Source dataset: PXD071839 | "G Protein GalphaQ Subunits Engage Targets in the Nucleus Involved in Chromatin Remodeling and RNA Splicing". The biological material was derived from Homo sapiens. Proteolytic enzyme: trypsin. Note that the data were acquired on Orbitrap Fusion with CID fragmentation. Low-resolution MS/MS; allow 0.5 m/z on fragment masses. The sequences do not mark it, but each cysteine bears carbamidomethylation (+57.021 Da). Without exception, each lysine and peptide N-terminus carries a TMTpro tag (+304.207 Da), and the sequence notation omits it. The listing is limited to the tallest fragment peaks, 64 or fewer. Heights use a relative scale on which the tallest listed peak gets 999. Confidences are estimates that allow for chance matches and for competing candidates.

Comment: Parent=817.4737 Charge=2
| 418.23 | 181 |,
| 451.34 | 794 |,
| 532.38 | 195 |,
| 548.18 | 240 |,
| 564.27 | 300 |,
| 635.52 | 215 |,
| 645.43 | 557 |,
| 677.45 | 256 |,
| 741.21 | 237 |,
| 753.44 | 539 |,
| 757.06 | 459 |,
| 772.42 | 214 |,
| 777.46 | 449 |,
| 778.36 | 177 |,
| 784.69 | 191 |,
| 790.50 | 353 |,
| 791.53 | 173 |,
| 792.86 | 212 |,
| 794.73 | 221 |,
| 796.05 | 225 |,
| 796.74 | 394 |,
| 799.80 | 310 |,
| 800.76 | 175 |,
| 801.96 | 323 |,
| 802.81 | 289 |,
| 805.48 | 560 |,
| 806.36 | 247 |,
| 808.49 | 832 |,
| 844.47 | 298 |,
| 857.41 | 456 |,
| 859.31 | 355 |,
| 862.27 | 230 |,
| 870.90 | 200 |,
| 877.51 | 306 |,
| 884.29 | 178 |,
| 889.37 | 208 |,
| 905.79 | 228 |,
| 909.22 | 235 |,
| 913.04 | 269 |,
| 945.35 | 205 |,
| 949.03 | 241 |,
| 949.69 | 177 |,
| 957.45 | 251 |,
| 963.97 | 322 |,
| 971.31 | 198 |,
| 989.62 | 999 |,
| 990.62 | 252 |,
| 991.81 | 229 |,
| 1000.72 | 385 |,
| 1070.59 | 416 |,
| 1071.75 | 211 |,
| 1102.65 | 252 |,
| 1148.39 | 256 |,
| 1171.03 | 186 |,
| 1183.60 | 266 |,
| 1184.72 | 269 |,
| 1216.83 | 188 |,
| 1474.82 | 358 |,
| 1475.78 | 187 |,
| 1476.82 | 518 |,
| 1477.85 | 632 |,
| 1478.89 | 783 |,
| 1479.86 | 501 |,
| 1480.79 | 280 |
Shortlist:
* CYESLILK | leaning, 80%
* LNLPDYYK | doubtful, 5%
More than one sequence is compatible with the scan.
Observed mass: 1632.933 Da
Interpreted peaks for the leading candidate:
451.34	y1
564.27	y2
677.45	y3
790.50	y4
877.51	y5
757.06	b3
844.47	b4
957.45	b5
1070.59	b6
1183.60	b7
808.49	prec-H2O^2
791.53	y4+i
1071.75	b6+i